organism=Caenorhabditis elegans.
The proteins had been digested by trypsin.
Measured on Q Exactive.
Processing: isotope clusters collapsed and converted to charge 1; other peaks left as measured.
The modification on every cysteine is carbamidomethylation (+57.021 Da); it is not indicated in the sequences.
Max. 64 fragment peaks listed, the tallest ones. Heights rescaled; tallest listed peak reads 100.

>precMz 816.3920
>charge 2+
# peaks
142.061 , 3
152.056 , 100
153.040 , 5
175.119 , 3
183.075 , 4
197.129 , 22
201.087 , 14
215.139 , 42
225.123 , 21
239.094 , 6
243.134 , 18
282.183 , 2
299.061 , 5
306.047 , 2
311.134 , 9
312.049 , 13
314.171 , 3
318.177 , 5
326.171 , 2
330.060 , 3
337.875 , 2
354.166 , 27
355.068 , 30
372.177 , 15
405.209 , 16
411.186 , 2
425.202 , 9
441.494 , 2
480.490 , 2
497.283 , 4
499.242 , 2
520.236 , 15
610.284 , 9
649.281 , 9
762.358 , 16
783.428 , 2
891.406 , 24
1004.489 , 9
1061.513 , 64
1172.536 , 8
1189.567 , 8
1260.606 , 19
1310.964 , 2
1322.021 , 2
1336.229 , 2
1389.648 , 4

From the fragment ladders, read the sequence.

Taking the precursor at m/z 816.3920 with its charge of 2+, we get a neutral mass of 1630.769 Da.

y series from the C-terminal end, starting value H2O + H+ (19.018):
y(n) 318.177: +299.159 = tentatively L/I + W, order unknown
y(n) 405.209: +87.032 = S
y(n) 520.236: +115.027 = D
y(n) 649.281: +129.045 = E
y(n) 762.358: +113.077 = L/I
y(n) 891.406: +129.048 = E
y(n) 1004.489: +113.083 = L/I
y(n) 1061.513: +57.024 = G
y(n) 1189.567: +128.054 = Q
y(n) 1260.606: +71.039 = A
y(n) 1389.648: +129.042 = E
Gap between the last y ion and the whole peptide (MH+): 242.13 = tentatively E + L/I, or K + N, order unknown

b ions in order from the N-terminus, measured from a proton (1.007):
b2 243.134: +242.127 = tentatively E + L/I, or K + N, order unknown
b3 372.177: +129.043 = E

From these steps alone: [gap 242.127]EAQGLELEDS[gap 299.159]. Read L as L or I.

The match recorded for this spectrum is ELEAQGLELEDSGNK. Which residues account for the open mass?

- EL: calculated 242.127, observed 242.127
- GNK: calculated 299.159, observed 299.159
Total: 1630.769 Da calculated, 1630.769 Da from the precursor.

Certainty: 99%
Marked peaks:
183.075: internal EA-H2O
201.087: internal EA
215.139: a2
225.123: b2-H2O
243.134: b2
314.171: internal LEA
318.177: y3
354.166: b3-H2O
372.177: b3
405.209: y4
425.202: b4-H2O
520.236: y5
610.284: b6-H2O
649.281: y6
762.358: y7
891.406: y8
1004.489: y9
1061.513: y10
1172.536: y11-NH3
1189.567: y11
1260.606: y12
1389.648: y13